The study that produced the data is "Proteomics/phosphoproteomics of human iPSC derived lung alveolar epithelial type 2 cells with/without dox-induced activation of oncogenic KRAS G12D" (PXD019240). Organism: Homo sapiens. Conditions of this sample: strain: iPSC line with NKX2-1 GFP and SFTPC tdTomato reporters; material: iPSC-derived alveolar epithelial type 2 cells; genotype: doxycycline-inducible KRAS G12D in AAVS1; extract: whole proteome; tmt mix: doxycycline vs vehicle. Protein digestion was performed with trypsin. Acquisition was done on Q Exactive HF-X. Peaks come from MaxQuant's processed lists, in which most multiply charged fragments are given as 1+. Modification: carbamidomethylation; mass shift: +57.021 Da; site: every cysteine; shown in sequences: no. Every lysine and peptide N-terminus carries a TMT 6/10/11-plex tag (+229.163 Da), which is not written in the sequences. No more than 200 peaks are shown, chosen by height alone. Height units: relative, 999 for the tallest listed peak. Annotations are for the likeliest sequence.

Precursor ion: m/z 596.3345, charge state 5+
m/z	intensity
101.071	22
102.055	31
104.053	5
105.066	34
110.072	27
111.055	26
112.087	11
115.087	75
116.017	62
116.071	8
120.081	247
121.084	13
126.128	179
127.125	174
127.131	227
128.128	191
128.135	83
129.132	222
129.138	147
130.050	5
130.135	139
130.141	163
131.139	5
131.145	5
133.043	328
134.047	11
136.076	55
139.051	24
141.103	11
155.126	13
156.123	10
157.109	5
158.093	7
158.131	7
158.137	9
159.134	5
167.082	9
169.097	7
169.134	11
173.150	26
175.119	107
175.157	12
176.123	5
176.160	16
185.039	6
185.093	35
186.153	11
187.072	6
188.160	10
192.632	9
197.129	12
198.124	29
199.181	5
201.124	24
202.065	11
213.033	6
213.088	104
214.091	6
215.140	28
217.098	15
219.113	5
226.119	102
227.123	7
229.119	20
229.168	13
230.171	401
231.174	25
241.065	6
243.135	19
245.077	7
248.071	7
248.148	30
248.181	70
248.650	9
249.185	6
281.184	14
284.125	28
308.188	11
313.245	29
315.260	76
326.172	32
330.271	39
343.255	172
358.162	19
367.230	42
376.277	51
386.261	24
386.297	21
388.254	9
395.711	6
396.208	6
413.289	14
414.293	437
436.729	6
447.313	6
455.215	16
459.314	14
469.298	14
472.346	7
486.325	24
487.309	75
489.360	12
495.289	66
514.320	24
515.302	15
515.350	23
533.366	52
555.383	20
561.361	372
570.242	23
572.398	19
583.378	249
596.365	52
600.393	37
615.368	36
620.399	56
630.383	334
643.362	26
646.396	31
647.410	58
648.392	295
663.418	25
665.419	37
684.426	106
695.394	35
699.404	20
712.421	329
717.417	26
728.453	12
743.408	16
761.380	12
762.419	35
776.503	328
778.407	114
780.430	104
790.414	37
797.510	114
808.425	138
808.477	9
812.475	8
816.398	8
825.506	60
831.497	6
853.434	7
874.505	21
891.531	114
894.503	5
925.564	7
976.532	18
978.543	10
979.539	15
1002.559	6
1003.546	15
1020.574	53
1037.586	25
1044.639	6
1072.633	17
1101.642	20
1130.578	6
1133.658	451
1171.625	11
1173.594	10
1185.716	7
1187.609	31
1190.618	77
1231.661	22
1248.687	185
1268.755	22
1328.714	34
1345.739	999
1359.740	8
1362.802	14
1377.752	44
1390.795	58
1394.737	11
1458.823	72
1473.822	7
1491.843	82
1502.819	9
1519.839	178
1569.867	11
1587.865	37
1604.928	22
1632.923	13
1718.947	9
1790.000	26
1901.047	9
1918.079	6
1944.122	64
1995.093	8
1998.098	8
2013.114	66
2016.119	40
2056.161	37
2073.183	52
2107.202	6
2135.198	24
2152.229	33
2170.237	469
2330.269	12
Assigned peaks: y1+ +R at 175.119; y3+ +MK at 663.418; y4+ +L at 776.503; y5+ +D at 891.531; y6+ +E at 1020.574; y7+ +L at 1133.658; y8+ +D at 1248.687; y9+ +P at 1345.739; y10+ +L at 1458.823; y11+ +E at 1587.865; y13+ +QK at 2073.183; y14+ +P at 2170.237; y15+ +C at 2330.269; b1+ +I at 343.255; b2+ +A at 414.293; b3+ +F at 561.361; b4+ +S at 648.392; b5+ +C at 808.425; b8+ +PQK at 1390.795; b9+ +E at 1519.839; b10+ +L at 1632.923; b13++ +PDL at 979.539; y1-H2O+ at 157.109; y1-NH3+ at 158.093; y2-NH3+ at 515.350; y3-NH3+ at 646.396; y5-NH3+ at 874.505; y6-H2O+ at 1002.559; y6-NH3+ at 1003.546; y8-NH3+ at 1231.661; y9-NH3+ at 1328.714; y11-H2O+ at 1569.867; y13-NH3+ at 2056.161; y14-H2O+ at 2152.229; b4-H2O+ at 630.383; b5-H2O+ at 790.414; b9-NH3+ at 1502.819; a1+ at 315.260; a2+ at 386.297; a3+ at 533.366; a4+ at 620.399; a5+ at 780.430; a8+ at 1362.802; a9+ at 1491.843; a10+ at 1604.928; PD-CO internal at 185.093; PQ-CO internal at 198.124; DL-CO internal at 201.124; PD internal at 213.088; EL-CO internal at 215.140; AF internal at 219.113; PQ internal at 226.119; DL internal at 229.119; EL internal at 243.135; ED internal at 245.077; SC internal at 248.071; LPD internal at 326.172; DLE internal at 358.162; ELPD internal at 455.215; KE-CO internal at 459.314; KE-H2O internal at 469.298; QK internal at 486.325; KE internal at 487.309; PDLED internal at 570.242; PQK internal at 583.378; KEL internal at 600.393; QKE internal at 615.368; PQKE internal at 712.421; DLMK internal at 717.417; QKEL internal at 728.453; CPQK internal at 743.408; PQKEL internal at 825.506; imm. Q at 101.071; imm. E at 102.055; imm. M at 104.053; imm. R-NH3 at 112.087; imm. F at 120.081; imm. C(cam) at 133.043; whole tag at 230.171; reporter at 126.128; reporter at 127.125; reporter at 127.131; reporter at 128.128; reporter at 128.135; reporter at 129.132; reporter at 129.138; reporter at 130.135; reporter at 130.141; reporter at 131.139; reporter at 131.145; imm. F 13C at 121.084; imm. C(cam) 13C at 134.047; y1+ 13C at 176.123; PD internal 13C at 214.091; PQ internal 13C at 227.123; whole tag 13C at 231.174
Possible identities:
- IAFSCPQKELPDLEDLMKR - 99%
Mods: only the fixed ones; Formula: C124[13C]12H224N29[15N]3O37S2; Error: -0.8 ppm; Protein: Glyoxalase domain-containing protein 4 (GLOD4, Q9HC38); Measured neutral mass: 2976.636 Da